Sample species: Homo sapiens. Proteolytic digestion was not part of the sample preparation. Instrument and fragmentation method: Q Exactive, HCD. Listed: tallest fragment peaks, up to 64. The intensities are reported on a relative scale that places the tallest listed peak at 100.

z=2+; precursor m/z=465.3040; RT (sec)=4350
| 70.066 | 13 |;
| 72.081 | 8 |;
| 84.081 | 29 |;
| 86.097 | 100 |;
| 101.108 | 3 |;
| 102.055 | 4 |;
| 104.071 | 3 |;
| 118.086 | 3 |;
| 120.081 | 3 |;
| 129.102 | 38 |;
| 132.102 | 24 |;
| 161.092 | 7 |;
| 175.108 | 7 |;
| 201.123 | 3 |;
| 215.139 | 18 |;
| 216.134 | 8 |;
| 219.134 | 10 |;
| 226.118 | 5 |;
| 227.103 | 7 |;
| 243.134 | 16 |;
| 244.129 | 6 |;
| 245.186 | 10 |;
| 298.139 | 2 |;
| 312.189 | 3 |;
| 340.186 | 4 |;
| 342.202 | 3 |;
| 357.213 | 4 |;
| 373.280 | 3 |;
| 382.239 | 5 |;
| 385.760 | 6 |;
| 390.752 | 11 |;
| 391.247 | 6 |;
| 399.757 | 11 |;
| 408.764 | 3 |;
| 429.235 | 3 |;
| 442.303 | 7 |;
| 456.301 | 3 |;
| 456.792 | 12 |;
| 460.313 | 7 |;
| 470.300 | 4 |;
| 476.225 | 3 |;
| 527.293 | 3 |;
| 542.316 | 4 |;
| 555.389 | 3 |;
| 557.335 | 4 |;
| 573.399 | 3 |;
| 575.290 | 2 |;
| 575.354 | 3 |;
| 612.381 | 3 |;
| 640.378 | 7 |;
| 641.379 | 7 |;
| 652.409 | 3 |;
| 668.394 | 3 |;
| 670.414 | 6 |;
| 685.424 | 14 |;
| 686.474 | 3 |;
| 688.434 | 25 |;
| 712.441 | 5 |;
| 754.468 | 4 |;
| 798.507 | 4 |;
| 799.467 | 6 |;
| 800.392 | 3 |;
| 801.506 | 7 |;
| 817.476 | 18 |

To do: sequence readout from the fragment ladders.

The precursor m/z of 465.3040 at charge 2+ translates to a neutral mass of 928.593 Da.

With water plus a proton (19.018) as the starting point, the y ladder from the C-terminus reads:
y1 132.102: +113.084 = L/I
y2 245.186: +113.084 = L/I
y3 373.280: +128.094 = K
y4 460.313: +87.033 = S
y5 573.399: +113.086 = L/I
y7 801.506: +228.107 = a gap, perhaps D + L/I, or E + V, or M + P
Remainder from the last y ion to MH+: 128.09 = K

b series read N-terminus first; origin at a proton (1.007):
b2 244.129: +243.122 = a gap, perhaps D + K, or R + S
b3 357.213: +113.084 = L/I
b4 470.300: +113.087 = L/I
b5 557.335: +87.035 = S
b6 685.424: +128.089 = K
b7 798.507: +113.083 = L/I
Last b ion to whole peptide (MH+, less water): 113.08 = L/I

Between the cleavages of b 244.129 and y 801.506, by the precursor mass: 115.03 = D

It matches KDLISKLL, which is 928.596 Da by calculation. Telling L from I takes more than these masses.

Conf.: fairly high
Runners-up: KDLLSKLL - very low
Peak labels for the first candidate: y(1) = 132.102, y(2) = 245.186, y(3) = 373.280, y(4) = 460.313, y(5) = 573.399, y(7) = 801.506, b(2) = 244.129, b(3) = 357.213, b(4) = 470.300, b(5) = 557.335, b(6) = 685.424, b(7) = 798.507, b(7) 2+ = 399.757, y(4)-H2O = 442.303, y(5)-H2O = 555.389, b(2)-H2O = 226.118, b(2)-NH3 = 227.103, b(3)-NH3 = 340.186, b(6)-NH3 = 668.394, b(7)-H2O 2+ = 390.752, b(7)-NH3 2+ = 391.247, a(1) = 101.108, a(2) = 216.134, precursor-H2O 2+ = 456.301, precursor-NH3 2+ = 456.792, internal-IS = 201.123, internal-DLI = 342.202, internal-DLIS = 429.235, immonium K-NH3 = 84.081, immonium L/I = 86.097
Further peaks fit a co-eluting peptide: IELRVTSL (2+), giving y(2) = 219.134, b(2) = 243.134, y(5) = 575.354, y(6) = 688.434, b(7) = 799.467, y(7) = 817.476